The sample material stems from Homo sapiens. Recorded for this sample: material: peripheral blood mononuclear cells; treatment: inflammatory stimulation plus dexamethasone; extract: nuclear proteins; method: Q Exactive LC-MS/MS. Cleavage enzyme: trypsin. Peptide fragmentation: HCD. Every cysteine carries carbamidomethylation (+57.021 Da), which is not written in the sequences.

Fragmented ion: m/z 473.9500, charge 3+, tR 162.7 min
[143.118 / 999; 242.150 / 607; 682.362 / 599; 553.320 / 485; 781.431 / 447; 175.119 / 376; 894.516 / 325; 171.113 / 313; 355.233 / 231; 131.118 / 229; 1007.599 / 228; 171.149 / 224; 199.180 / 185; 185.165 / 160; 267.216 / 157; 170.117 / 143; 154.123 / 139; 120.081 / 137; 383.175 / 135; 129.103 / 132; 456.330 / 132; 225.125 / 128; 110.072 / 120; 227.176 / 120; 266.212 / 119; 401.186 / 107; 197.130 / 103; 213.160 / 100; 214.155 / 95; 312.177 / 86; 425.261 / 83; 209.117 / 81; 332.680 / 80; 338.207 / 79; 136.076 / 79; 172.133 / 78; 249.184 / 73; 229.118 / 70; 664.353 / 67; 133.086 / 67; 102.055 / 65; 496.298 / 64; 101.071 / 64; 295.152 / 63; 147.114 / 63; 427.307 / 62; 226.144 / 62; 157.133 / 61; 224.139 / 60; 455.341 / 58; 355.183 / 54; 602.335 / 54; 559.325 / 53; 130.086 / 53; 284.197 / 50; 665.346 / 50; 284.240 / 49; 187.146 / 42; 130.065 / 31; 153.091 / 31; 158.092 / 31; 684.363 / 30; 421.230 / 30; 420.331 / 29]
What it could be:
1. AVLQ[+0.9840]LLVEGALHR, strong
2. AVLQLLVEGALHR selected as M+1, very weak
Either deamidation, or the instrument picked a heavier isotope.
Modifications: deamidation on Q4 | Chemical formula: C64H110N18O18 | Calculated mass: 1418.8245 Da | Intensity explained: 61% | Taxon: Homo sapiens | Observed mass: 1418.828 Da | Order not shown by the fragments: A1-V2
Ions assigned for the first candidate:
* 102.055 = E immonium
* 110.072 = H immonium
* 143.118 = a2
* 158.092 = y1-NH3
* 171.113 = b2
* 175.119 = y1
* 185.165 = int(VL-CO)
* 199.180 = int(LL-CO)
* 213.160 = int(VL)
* 227.176 = int(LL)
* 229.118 = int(VE)
* 242.150 = int(GAL)
* 284.197 = b3
* 295.152 = y2-NH3
* 312.177 = y2
* 332.680 = y6-H2O++
* 425.261 = y3
* 496.298 = y4
* 553.320 = y5
* 664.353 = y6-H2O
* 682.362 = y6
* 781.431 = y7
* 894.516 = y8
* 1007.599 = y9